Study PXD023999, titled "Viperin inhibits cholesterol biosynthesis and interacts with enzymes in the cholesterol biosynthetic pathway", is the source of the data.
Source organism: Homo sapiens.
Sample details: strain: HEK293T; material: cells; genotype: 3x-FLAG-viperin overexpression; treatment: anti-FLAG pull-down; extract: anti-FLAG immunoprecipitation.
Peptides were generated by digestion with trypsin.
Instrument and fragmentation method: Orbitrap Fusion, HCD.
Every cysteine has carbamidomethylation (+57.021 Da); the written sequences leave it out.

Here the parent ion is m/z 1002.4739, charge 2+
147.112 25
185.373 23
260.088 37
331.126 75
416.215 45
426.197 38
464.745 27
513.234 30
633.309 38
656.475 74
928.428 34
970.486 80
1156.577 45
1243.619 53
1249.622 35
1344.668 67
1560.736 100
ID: GSDALSETSSVSHIEDLEK (confidence 99%)
PTMs: none
Monoisotopic mass: 2002.9331 Da
Precursor error: +0.1 ppm
Bonds covered: 9 of 18
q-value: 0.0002
From protein: Pyridoxal-dependent decarboxylase domain-containing protein 1 (PDXDC1, Q6P996)
Species: Homo sapiens
Peak assignments: 1560.736: y14; 970.486: y8; 331.126: b4; 1344.668: y12; 1243.619: y11; 1156.577: y10; 633.309: y5; 426.197: b5-H2O; 260.088: b3; 513.234: b6-H2O; 147.112: y1